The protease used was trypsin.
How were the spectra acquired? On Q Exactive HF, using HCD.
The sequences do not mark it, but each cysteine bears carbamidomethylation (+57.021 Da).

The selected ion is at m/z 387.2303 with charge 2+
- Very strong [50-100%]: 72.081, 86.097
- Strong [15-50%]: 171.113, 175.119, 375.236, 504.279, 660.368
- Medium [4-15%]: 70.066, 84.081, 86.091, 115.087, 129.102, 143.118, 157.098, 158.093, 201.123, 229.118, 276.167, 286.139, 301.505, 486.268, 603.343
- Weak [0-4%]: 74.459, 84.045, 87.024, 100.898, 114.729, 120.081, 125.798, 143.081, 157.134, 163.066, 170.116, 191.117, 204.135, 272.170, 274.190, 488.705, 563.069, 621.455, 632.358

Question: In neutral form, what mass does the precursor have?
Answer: It comes to 772.446 Da, via (m/z − 1.00728) × 2.

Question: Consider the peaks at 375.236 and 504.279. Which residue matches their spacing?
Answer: Peak-to-peak difference 129.043; matches glutamate (E), residue mass 129.043.

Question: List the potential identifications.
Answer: LGVEVTR (near certain)

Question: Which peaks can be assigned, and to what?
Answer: [(72.08, "imm V"), (84.05, "imm E-H2O"), (86.10, "imm L/I"), (129.10, "internal GV-CO"), (143.12, "a_2"), (157.10, "internal GV"), (158.09, "y_1-NH3"), (171.11, "b_2"), (175.12, "y_1"), (201.12, "internal VT"), (229.12, "internal VE"), (276.17, "y_2"), (286.14, "internal GVE"), (375.24, "y_3"), (486.27, "y_4-H2O"), (504.28, "y_4"), (603.34, "y_5"), (660.37, "y_6")]

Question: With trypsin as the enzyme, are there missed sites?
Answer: It has none.

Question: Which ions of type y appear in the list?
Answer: y1, y2, y3, y4, y5 and y6.

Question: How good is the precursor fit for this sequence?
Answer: The calculated m/z is 387.2294, so the error is +2.3 ppm.

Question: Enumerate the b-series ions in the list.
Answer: b2.